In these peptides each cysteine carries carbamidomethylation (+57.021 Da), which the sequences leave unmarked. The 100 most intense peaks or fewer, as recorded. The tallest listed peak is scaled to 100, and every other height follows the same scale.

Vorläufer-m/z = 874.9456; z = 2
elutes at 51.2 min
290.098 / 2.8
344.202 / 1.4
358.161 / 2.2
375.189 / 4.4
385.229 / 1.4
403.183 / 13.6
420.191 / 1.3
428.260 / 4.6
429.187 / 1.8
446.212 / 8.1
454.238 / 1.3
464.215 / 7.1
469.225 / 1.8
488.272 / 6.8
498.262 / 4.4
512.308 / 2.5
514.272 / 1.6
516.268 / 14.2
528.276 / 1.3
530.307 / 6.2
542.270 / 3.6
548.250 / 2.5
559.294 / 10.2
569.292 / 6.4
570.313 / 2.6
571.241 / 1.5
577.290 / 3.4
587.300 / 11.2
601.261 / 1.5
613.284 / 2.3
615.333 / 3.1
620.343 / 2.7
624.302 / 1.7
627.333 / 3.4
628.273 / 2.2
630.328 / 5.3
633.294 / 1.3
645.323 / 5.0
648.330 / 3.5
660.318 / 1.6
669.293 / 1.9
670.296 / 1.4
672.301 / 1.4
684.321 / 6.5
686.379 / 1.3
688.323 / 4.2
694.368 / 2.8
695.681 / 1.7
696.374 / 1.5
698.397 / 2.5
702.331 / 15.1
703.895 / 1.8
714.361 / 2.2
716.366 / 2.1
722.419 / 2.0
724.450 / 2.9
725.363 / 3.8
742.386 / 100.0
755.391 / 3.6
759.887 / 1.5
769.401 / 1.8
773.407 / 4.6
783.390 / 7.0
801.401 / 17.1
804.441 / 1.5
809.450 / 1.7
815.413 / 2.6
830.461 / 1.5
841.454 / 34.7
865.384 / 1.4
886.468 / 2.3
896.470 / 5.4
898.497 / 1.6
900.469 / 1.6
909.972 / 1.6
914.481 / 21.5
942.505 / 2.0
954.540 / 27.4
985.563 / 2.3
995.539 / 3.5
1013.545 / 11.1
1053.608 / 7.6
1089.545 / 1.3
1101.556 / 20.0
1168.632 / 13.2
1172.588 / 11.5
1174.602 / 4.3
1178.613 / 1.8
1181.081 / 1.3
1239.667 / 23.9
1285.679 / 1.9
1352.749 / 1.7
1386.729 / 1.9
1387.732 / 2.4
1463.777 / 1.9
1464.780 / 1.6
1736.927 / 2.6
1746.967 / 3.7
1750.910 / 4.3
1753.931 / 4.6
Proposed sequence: NTFTIAPNDWDTILK, 90%
Monoisotopic mass: 1747.8781 Da
Precursor mass error: -0.8 ppm
Backbone bonds with an ion: 4 of 14
From protein: Microbial-type PARG catalytic domain-containing protein (Fjoh_0754, A5FLY2)
Species: Flavobacterium johnsoniae
Neutral mass: 1747.877 Da
Marked peaks: 446.212 is b_4-H2O, 464.215 is b_4, 542.270 is y_9-H2O++, 559.294 is b_5-H2O, 577.290 is b_5, 620.343 is a_6, 630.328 is b_6-H2O, 648.330 is b_6, 1101.556 is y_9, 1172.588 is y_10, 1285.679 is y_11, 1386.729 is y_12, 1387.732 is y_12 iso1

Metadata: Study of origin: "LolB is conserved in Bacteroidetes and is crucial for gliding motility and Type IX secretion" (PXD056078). The biological source of the sample is Flavobacterium johnsoniae. Protease used: trypsin. Data were collected on timsTOF Pro.